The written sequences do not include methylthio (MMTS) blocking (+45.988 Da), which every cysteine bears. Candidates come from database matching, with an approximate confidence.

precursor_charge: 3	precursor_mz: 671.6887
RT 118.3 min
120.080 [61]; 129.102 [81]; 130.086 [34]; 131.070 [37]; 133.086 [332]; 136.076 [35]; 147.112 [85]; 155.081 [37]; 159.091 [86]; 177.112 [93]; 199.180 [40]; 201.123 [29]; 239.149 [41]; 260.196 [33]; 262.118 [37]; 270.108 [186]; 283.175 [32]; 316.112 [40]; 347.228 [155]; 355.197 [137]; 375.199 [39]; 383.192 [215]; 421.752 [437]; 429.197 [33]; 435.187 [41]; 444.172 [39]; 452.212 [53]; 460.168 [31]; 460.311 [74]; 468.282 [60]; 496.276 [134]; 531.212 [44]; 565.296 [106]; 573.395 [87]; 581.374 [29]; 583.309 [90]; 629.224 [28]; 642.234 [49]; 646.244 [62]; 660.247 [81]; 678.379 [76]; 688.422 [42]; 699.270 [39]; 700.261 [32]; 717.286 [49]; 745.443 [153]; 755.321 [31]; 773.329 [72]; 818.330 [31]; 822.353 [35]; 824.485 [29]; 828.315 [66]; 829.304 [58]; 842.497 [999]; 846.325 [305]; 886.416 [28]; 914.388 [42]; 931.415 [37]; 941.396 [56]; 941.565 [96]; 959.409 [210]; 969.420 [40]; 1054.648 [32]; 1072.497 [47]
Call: WSEQDAEILVPGDIISIK
Chance of being right: 0.99
Mods: none | Calculated monoisotopic mass: 2012.0466 Da | Matched intensity: 72% | Backbone bonds with an ion: 13 of 17 | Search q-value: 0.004 | Residues whose order the peaks leave open: W1-D5
Interpreted peaks: 842.50: y8, 421.75: y8^2, 846.33: b7, 383.19: int PGDI, 959.41: b8, 270.11: int PGD, 347.23: y3, 745.44: y7, 496.28: int PGDII, 941.57: y9, 583.31: int PGDIIS, 573.40: y5, 159.09: immonium W, 147.11: y1, 129.10: y1-H2O, 460.31: y4, 828.32: b7-H2O, 646.24: b5, 829.30: b7-NH3, 941.40: b8-H2O, 717.29: b6, 1072.50: b9, 688.42: y6, 316.11: int DAE, 444.17: int EQDA, 699.27: b6-H2O, 931.42: a8, 155.08: int PG, 130.09: y1-NH3, 260.20: y2, 429.20: int DAEI, 1054.65: y10, 700.26: b6-NH3, 460.17: int SEQD, 818.33: a7, 824.49: y8-H2O, 201.12: int IS, 629.22: b5-NH3

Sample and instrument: The sample was prepared from Marchantia polymorpha. Protein digestion was performed with trypsin. Data were collected with HCD fragmentation on Orbitrap Exploris 480.